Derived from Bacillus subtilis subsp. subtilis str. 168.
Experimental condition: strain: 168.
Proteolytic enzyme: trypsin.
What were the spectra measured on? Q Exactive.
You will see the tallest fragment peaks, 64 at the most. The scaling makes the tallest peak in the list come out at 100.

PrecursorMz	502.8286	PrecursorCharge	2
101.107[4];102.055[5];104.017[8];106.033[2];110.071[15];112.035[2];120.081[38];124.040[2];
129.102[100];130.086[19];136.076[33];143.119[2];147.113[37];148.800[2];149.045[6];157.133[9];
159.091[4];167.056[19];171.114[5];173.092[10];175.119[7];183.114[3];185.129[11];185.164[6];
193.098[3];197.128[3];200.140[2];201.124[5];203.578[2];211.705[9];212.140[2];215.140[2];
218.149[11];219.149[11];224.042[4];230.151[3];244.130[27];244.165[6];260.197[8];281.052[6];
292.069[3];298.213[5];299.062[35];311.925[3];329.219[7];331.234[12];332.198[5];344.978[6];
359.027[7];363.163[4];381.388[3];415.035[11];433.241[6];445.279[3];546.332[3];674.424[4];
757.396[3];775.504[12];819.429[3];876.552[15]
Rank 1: KTFLAIIAK [near certain, 99%]
Modified residues: none
Elemental formula: C49H85N11O11
Theoretical neutral mass: 1003.6430 Da
Mass error: -0.4 ppm
Intensity explained: 47%
Protein's organism: Bacillus subtilis
Precursor neutral mass: 1003.643 Da
Identified fragments:
| m/z | ion |
|---|---|
| 129.102 | y1-H2O |
| 120.081 | imm(F) |
| 147.113 | y1 |
| 130.086 | y1-NH3 |
| 876.552 | y8 |
| 331.234 | y3 |
| 775.504 | y7 |
| 218.149 | y2 |
| 433.241 | TFLA internal |
| 332.198 | FLA internal |
| 201.124 | y2-NH3 |
| 298.213 | LAI internal |
| 674.424 | b6 |
| 101.107 | a1 |
| 445.279 | FLAI internal |
| 230.151 | b2 |
| 200.140 | y2-H2O |
| 212.140 | b2-H2O |